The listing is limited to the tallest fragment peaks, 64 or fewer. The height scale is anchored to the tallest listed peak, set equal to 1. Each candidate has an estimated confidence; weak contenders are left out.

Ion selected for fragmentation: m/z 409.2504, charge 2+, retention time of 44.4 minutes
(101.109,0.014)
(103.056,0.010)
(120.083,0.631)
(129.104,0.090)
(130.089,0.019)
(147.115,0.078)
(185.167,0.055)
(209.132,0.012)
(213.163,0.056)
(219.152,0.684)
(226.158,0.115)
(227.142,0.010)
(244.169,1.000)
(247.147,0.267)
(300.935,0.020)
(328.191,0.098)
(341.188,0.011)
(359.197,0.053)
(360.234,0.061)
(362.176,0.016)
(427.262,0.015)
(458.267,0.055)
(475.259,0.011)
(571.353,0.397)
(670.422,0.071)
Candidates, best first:
1. FVLVDPK, probability 0.99
Molecular formula: C40H64N8O10; Monoisotopic mass: 816.4745 Da; Precursor mass error: +14.3 ppm; Matched intensity: 98%; Protein: PTS system trehalose-specific EIIBC component (treP, A0AAW9K8C0); Taxon: Carnobacterium maltaromaticum; Order not shown by the fragments: none
Ion assignments:
(101.109,0.014) imm(K)
(103.056,0.010) ?
(120.083,0.631) imm(F)
(129.104,0.090) y(1)-H2O
(130.089,0.019) y(1)-NH3
(147.115,0.078) y(1)
(185.167,0.055) int(VL-CO)
(209.132,0.012) ?
(213.163,0.056) int(VL)
(219.152,0.684) a(2)
(226.158,0.115) y(2)-H2O
(227.142,0.010) y(2)-NH3
(244.169,1.000) y(2)
(247.147,0.267) b(2)
(300.935,0.020) ?
(328.191,0.098) int(LVD)
(341.188,0.011) y(3)-H2O
(359.197,0.053) y(3)
(360.234,0.061) b(3)
(362.176,0.016) ?
(427.262,0.015) int(VLVD)
(458.267,0.055) y(4)
(475.259,0.011) ?
(571.353,0.397) y(5)
(670.422,0.071) y(6)

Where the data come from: Recorded for this sample: material: bacterial cells; medium: meat simulation medium; time: exponential growth phase. Proteolytic enzyme: trypsin. The spectra come from Q Exactive HF-X, and fragmentation was by HCD.